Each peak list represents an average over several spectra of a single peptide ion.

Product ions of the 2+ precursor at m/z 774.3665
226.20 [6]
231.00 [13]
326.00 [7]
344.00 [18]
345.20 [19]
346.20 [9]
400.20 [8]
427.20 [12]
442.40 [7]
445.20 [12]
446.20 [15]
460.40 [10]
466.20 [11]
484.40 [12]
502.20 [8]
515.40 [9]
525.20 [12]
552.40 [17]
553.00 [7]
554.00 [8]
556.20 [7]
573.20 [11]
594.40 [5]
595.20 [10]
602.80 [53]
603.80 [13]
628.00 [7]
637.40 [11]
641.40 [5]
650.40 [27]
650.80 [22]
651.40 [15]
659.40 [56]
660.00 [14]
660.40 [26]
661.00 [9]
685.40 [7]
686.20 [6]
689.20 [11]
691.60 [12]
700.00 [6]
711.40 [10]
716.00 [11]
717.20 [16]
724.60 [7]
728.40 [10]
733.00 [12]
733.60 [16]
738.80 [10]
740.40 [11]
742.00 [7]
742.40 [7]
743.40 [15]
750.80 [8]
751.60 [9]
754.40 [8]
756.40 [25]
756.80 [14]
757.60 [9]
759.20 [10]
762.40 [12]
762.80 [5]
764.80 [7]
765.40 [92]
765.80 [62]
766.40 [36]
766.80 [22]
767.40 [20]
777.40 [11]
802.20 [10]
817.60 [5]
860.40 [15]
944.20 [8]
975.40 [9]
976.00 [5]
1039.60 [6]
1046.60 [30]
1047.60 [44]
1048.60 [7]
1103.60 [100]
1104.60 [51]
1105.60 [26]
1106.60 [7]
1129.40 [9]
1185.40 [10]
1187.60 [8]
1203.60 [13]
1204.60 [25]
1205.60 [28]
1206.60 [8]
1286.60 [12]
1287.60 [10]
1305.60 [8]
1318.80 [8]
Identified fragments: {"345.20": "y3+", "460.40": "y4+", "573.20": "y5+", "1046.60": "y9+", "1103.60": "y10+", "552.40": "y10++", "1204.60": "y11+", "602.80": "y11++", "659.40": "y12++", "231.00": "b2+", "445.20": "b4+", "502.20": "b5+", "860.40": "b8+", "975.40": "b9+", "1203.60": "b11+", "226.20": "y2-H2O+", "442.40": "y4-H2O+", "556.20": "y5-NH3+", "817.60": "y7-H2O+", "1187.60": "y11-NH3+", "326.00": "b3-H2O+", "427.20": "b4-H2O+", "484.40": "b5-H2O+", "1286.60": "b12-H2O+", "685.40": "a7+", "765.40": "precursor-H2O++", "1104.60": "y10+ isotope"}
Top hit: TELTGPNM(+15.99)DIDTPK
Chance of being right: 99%
PTMs: oxidation on M8; Formula: C64H106N16O26S; Monoisotopic mass: 1546.7185 Da; Bonds covered: 8 of 13

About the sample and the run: The sample originates from Danio rerio. Method used for fragmentation: CID. Fragments were measured at unit resolution, so match them within 0.5 m/z.